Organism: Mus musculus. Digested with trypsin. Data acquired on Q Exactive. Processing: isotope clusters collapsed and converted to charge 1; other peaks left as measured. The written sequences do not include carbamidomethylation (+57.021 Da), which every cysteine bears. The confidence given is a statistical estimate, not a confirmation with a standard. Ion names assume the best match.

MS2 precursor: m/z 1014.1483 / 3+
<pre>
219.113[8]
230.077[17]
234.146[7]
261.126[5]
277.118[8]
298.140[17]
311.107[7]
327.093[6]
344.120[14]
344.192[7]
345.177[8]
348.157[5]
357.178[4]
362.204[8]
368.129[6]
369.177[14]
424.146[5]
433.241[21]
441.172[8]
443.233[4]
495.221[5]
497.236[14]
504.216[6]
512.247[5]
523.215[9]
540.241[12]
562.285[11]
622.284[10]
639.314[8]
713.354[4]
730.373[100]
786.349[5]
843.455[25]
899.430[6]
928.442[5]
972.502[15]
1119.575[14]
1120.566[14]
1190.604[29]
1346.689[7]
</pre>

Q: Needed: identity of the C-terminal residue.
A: Residue: lysine (K).

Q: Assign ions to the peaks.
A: 219.11 is internal-AF, 230.08 is b2, 234.15 is y2, 261.13 is internal-M[+15.9949]L, 277.12 is internal-FE, 298.14 is internal-PAE, 311.11 is internal-M[+15.9949]Y, 327.09 is b3-17, 344.12 is b3, 344.19 is y3-18, 345.18 is y3-17, 348.16 is internal-AFE, 357.18 is y7-17^2, 362.20 is y3, 368.13 is internal-M[+15.9949]YG, 369.18 is internal-PAEA, 424.15 is b4-17, 433.24 is y4, 441.17 is b4, 443.23 is internal-PVVM[+15.9949], 497.24 is internal-PAEAQ, 504.22 is internal-M[+15.9949]LEN, 512.25 is a5, 523.22 is b5-17, 540.24 is b5, 562.29 is y5, 622.28 is b6-17, 639.31 is b6, 713.35 is y7-17, 730.37 is y7, 786.35 is b7, 843.46 is y8, 899.43 is b8, 972.50 is y9, 1119.58 is y10, 1190.60 is y11, 1346.69 is y13

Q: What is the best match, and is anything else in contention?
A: DNNPVVM[+15.9949]LENELM[+15.9949]YGVAFELPAEAQSK (confidence 0.99)

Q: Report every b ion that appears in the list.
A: b2, b3, b4, b5, b6, b7 and b8.

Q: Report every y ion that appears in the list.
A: y2, y3, y4, y5, y7, y8, y9, y10, y11 and y13.

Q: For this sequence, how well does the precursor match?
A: Error +0.8 ppm vs. calculated m/z 1014.1475.

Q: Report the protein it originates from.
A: Pyruvate dehydrogenase E1 component subunit beta, mitochondrial (Pdhb, Q9D051), residues 193 to 219.